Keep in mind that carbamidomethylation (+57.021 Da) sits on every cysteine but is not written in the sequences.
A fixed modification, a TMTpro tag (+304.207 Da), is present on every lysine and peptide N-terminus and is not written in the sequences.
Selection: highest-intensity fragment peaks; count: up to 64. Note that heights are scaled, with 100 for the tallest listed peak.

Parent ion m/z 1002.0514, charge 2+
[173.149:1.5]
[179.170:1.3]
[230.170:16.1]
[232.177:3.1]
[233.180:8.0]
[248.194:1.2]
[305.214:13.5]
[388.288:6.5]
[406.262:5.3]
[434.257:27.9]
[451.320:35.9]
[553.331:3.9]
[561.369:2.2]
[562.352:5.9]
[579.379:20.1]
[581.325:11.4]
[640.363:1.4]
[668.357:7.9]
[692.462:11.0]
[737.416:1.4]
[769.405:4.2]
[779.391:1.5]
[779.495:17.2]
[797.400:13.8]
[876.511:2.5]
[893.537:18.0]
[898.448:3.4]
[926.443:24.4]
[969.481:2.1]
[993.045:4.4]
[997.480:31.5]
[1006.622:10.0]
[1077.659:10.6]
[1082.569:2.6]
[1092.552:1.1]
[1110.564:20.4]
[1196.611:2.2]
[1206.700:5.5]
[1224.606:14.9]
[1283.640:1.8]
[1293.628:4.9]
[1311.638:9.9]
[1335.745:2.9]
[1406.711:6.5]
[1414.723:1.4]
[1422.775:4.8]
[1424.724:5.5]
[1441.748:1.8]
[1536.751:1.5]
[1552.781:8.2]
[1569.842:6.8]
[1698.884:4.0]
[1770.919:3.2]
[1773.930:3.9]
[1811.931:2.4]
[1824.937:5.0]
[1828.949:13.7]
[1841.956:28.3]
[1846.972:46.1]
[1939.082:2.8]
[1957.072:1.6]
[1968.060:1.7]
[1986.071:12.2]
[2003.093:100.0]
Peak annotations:
* 2003.09 = precursor
* 451.32 = y1
* 997.48 = b6
* 434.26 = b1
* 926.44 = b5
* 1110.56 = b7
* 579.38 = y2
* 893.54 = y5
* 779.50 = y4
* 1224.61 = b8
* 797.40 = b4
* 305.21 = cleaved tag
* 581.33 = b2
* 692.46 = y3
* 1077.66 = y7
* 1006.62 = y6
* 1311.64 = b9
* 1552.78 = b11
* 668.36 = b3
* 1569.84 = y11
* 1406.71 = b10-18
* 562.35 = y2-17
* 1424.72 = b10
* 1206.70 = y8
* 406.26 = a1
* 1293.63 = b9-18
* 1422.78 = y10
* 993.05 = precursor-18(2+)
* 769.41 = a4
* 553.33 = a2
* 898.45 = a5
* 1335.75 = y9
* 1082.57 = a7
* 876.51 = y5-17
* 1196.61 = a8
* 561.37 = y2-18
* 969.48 = a6
* 1283.64 = a9
* 779.39 = b4-18
* 640.36 = a3
* 1092.55 = b7-18
Putative peptide: EFSEEALNSLQK (confidence 99%)
Modified residues: only the fixed ones
Chemical formula: C76[13C]14H145N17[15N]4O29
Monoisotopic mass: 2002.0868 Da
Mass error: +0.7 ppm
Share of listed intensity explained: 74%
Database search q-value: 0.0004
Taxon: Python bivittatus
Order not fixed by the main ion series: none

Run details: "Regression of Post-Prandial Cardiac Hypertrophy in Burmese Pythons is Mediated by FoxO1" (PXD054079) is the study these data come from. Source species: Python bivittatus. The sample was digested using trypsin. Acquisition instrument: Q Exactive HF-X. The peak lists were processed by MaxQuant, which moves fragments of known charge to their 1+ m/z.